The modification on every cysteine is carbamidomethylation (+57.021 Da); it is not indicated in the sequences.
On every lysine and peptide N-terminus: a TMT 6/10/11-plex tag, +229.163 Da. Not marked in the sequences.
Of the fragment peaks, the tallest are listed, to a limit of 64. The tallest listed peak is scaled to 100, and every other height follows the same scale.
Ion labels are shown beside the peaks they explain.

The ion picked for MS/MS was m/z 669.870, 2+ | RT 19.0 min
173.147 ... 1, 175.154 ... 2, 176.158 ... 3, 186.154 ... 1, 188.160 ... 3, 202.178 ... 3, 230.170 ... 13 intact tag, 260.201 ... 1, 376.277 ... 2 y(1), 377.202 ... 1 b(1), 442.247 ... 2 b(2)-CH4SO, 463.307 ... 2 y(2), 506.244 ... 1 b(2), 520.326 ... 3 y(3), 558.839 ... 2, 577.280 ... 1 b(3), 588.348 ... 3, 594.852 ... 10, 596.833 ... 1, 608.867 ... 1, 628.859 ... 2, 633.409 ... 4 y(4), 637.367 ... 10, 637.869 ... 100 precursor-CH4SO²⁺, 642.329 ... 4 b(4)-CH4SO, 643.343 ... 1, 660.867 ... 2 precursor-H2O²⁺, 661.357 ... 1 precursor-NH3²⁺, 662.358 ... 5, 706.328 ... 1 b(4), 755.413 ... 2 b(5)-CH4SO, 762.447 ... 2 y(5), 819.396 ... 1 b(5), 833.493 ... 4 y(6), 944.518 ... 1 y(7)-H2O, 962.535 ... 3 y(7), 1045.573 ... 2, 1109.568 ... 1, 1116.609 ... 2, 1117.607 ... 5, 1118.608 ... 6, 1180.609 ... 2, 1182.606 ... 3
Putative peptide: M[Oxidation]EAELGSK
Assignment confidence: highly likely
Mods: oxidation on M1
Elemental formula: C51[13C]8H101N11[15N]2O19S
Share of listed intensity explained: 69%
Cleavages seen: 7 of 7
Protein match: glycerol kinase (HaLaN_18465, A0A699ZJG3)
Position in protein: 26-33

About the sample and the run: The sample: organism: Haematococcus pluvialis; material: extracellular vesicles from culture medium; treatment: high light (350 µmol/m2/s) and sodium acetate (45 mM) stress; extract: exosome protein extraction kit, tryptic peptides; method: TMT labelling, HPLC fractionation, LC-MS/MS. The digest was prepared with trypsin.